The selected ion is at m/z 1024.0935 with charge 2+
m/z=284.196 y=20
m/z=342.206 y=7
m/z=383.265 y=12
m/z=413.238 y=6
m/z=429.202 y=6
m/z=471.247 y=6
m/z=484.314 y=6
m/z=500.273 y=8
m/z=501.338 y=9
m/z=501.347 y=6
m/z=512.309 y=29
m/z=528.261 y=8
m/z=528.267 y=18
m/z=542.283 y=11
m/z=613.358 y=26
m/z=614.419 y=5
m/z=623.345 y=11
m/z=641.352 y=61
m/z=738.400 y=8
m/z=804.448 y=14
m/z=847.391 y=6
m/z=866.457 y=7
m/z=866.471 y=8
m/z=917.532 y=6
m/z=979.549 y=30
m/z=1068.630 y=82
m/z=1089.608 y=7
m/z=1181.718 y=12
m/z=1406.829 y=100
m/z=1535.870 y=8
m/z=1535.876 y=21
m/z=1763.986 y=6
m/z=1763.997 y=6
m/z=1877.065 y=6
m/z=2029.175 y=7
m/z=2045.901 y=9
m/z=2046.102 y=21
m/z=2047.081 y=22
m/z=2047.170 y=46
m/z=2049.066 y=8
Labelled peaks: [(501.34, "y5"), (614.42, "y6"), (1068.63, "y10"), (1181.72, "y11"), (1406.83, "y13"), (1535.87, "y14"), (1763.99, "y16"), (1877.07, "y17"), (284.20, "b3"), (383.27, "b4"), (512.31, "b5"), (641.35, "b6"), (738.40, "b7"), (866.46, "b8"), (979.55, "b9"), (484.31, "y5-NH3"), (623.35, "b6-H2O"), (613.36, "a6"), (2047.17, "precursor"), (471.25, "internal IVEE")]
Peptide candidates:
#1 GIIVEEPQIPDEIIAIVAK - secure
PTMs: none | Chemical formula: C94H159N21O29 | Theoretical neutral mass: 2046.1613 Da | Precursor mass error: +5.5 ppm | Measured neutral mass: 2046.172 Da | Order taken from the database: G1-I2, P10-I13, A15-K19

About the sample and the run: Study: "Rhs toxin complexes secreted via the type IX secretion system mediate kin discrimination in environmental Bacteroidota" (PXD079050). The sample was prepared from Chryseobacterium nematophagum. Conditions of this sample: material: culture supernatant (secreted proteins); time: overnight culture; extract: TCA precipitation. The digestion used trypsin. Spectra were acquired on timsTOF HT.